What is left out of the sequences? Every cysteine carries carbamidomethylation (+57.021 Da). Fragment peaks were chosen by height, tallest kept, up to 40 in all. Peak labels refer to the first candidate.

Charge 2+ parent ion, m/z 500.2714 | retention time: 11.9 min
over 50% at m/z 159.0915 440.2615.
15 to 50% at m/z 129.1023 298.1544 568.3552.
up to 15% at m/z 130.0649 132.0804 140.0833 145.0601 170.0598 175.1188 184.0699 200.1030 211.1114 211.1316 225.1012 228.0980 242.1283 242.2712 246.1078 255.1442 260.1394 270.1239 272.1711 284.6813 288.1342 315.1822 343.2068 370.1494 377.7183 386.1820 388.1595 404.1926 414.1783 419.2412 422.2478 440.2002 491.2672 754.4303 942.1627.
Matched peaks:
y1 +R	175.1188
y2 +P	272.1711
y3 +A	343.2068
y4 +P	440.2615
y5 +K	568.3552
y5^2+	284.6813
y6 +W	754.4303
y6^2+	377.7183
b2 +SG	145.0601
b3 +T	246.1078
y2-NH3	255.1442
y4-H2O	422.2478
y7-H2O^2+	419.2412
b3-H2O	228.0980
b4-H2O	414.1783
parent-H2O^2+	491.2672
internal-TW-CO	260.1394
internal-TW-H2O	270.1239
internal-TW	288.1342
internal-WK	315.1822
imm W	159.0915
Sequences that fit:
- SGTWKPAPR | 0.99
Modifications: none
Elemental formula: C45H70N14O12
Calculated mass: 998.5298 Da
Matched intensity: 75%
Cleavages seen: 7 of 8
Protein: C3/C5 convertase (LOC106563698, A0A1S3L2E5)
Location: 75-83
Precursor neutral mass: 998.528 Da

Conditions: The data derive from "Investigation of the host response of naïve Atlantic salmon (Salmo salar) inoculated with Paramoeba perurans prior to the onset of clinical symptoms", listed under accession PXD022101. The sample was sourced from Salmo salar. Naive Atlantic salmon were challenged with the amoeba Paramoeba perurans, the cause of amoebic gill disease, and gill and serum were sampled from unchallenged controls and at 2, 3, 4, 7, 9, 11 and 14 days post-inoculation (four fish per timepoint). Label-free proteomics compared each timepoint with naive controls to characterise the early host immune response. This deposit holds serum runs only. Serum diluted in Tris/SDS buffer, reduced with DTT, FASP clean-up, iodoacetamide alkylation, trypsin digestion, C18 StageTip desalting; 60 min C18 nanoLC gradient, Q Exactive data-dependent top-12 HCD, label-free. Experimental condition: material: blood serum. The peptides come from proteins digested with trypsin. Note that the data were acquired on Q Exactive with HCD fragmentation.